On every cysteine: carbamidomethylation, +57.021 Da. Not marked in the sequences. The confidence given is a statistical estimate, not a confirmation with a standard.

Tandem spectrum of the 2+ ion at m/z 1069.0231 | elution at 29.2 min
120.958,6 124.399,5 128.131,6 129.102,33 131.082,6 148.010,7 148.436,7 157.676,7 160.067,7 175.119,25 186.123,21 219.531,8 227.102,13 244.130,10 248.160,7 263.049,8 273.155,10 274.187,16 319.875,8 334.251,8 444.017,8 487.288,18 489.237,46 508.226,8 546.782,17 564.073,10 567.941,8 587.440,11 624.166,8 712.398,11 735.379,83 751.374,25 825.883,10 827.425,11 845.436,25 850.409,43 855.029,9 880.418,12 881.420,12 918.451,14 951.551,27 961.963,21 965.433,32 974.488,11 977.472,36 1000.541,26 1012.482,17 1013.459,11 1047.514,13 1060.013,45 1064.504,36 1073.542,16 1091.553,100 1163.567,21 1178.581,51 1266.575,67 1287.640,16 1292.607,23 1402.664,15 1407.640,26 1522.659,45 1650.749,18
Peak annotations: 175.119: y1, 274.187: y2, 735.379: y6, 850.409: y7, 965.433: y8, 1064.504: y9, 1163.567: y10, 1292.607: y11, 1407.640: y12, 1522.659: y13, 1650.749: y14, 825.883: y14(2+), 918.451: y16(2+), 961.963: y17(2+), 1012.482: y18(2+), 487.288: b5, 845.436: b8, 974.488: b9, 1073.542: b10, 1287.640: b12, 1402.664: b13, 881.420: y15-NH3(2+), 712.398: b7-H2O, 827.425: b8-H2O, 1060.013: precursor-H2O(2+), 186.123: internal-GK, 244.130: internal-KD, 273.155: internal-SGK
Ranked matches: {"LTSGKKDDEVVDDGFQEVR": "very high"}
PTMs: none | Precursor error: -0.9 ppm | Share of listed intensity explained: 51% | Backbone bonds with an ion: 14 of 18 | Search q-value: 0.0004 | Residues the ladder does not order: G4-K5, G14-E17

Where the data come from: enzyme=trypsin. Instrument used: Orbitrap Fusion.